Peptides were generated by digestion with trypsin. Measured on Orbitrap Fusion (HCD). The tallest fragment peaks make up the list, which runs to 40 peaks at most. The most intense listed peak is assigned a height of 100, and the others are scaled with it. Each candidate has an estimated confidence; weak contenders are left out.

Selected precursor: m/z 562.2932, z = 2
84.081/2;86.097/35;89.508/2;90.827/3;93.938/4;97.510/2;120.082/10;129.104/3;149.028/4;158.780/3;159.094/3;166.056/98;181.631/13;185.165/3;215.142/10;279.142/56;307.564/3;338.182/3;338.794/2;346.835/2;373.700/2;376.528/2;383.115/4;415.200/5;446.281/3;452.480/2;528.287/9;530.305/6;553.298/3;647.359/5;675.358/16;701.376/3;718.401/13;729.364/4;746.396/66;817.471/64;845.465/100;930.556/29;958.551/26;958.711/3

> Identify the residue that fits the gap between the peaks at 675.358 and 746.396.
That is a gap of 71.038, so it matches alanine (A) (residue mass 71.037).

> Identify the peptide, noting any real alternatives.
REEIFAVIM[+15.9949]
Certainty: confident, 99%
Also possible: none found

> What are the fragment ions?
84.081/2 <?>;86.097/35 <immonium L/I>;89.508/2 <?>;90.827/3 <?>;93.938/4 <?>;97.510/2 <?>;120.082/10 <immonium F>;129.104/3 <?>;149.028/4 <?>;158.780/3 <?>;159.094/3 <?>;166.056/98 <y1>;181.631/13 <?>;185.165/3 <?>;215.142/10 <y2-CH4SO>;279.142/56 <y2>;307.564/3 <?>;338.182/3 <b5++>;338.794/2 <?>;346.835/2 <?>;373.700/2 <b6++>;376.528/2 <?>;383.115/4 <?>;415.200/5 <b3>;446.281/3 <?>;452.480/2 <?>;528.287/9 <b4>;530.305/6 <precursor-CH4SO++>;553.298/3 <precursor-H2O++>;647.359/5 <a5>;675.358/16 <b5>;701.376/3 <?>;718.401/13 <a6>;729.364/4 <b6-NH3>;746.396/66 <b6>;817.471/64 <a7>;845.465/100 <b7>;930.556/29 <a8>;958.551/26 <b8>;958.711/3 <?>

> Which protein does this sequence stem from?
Large ribosomal subunit protein bL21c (RPL21, P51412), residues 97 to 105; the same sequence is also encoded elsewhere (other genes: 3).

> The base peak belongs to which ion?
m/z 845.465 is identified as b7, representing the first 7 residues (REEIFAV), charge 1+.

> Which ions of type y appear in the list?
y1 and y2.

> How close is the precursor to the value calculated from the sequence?
The theoretical value, m/z 562.2944, yields a relative error of -2.2 ppm.